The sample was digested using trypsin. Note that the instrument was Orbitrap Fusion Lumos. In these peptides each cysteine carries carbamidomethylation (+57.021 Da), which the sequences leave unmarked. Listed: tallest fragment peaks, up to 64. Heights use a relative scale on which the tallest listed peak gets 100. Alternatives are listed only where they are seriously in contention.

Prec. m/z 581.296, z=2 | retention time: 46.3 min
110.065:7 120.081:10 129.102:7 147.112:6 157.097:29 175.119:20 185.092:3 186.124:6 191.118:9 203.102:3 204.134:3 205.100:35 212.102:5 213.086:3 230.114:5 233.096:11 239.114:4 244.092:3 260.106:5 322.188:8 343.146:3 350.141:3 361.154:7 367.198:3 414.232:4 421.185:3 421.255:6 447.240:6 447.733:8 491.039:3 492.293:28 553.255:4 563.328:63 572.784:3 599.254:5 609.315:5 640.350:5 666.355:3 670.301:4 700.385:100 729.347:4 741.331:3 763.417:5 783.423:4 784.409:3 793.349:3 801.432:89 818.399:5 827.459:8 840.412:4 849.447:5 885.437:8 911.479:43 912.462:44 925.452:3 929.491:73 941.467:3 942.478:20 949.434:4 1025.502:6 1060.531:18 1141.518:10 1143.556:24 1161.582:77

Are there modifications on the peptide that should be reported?
Negative.

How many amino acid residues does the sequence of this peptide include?
A total of 10 residues.

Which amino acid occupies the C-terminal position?
R, arginine.

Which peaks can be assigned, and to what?
y1 +R 175.119, y2 +F 322.188, y3 +V 421.255, y4 +A 492.293, y5 +A 563.328, y6 +H 700.385, y7 +T 801.432, y8 +Q 929.491, y9 +M 1060.531, b2 +TM 233.096, b3 +Q 361.154, b5 +TH 599.254, b6 +A 670.301, b7 +A 741.331, b8 +V 840.412, y7-H2O 783.423, y7-NH3 784.409, y8-H2O 911.479, y8-NH3 912.462, b3-H2O 343.146, a2 205.100, precursor-NH3(2+) 572.784, precursor 1161.582, int(QT-H2O) 212.102, int(QT) 230.114, int(TH) 239.114, int(MQ) 260.106, imm(F) 120.081

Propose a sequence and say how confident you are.
1. TMQTHAAVFR 99%

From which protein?
succinate dehydrogenase (g.20517, A0A1B6EZ12, Cuerna arida), residues 178 to 187 (not unique: other genes encoding it, 1).

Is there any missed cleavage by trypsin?
No site was missed.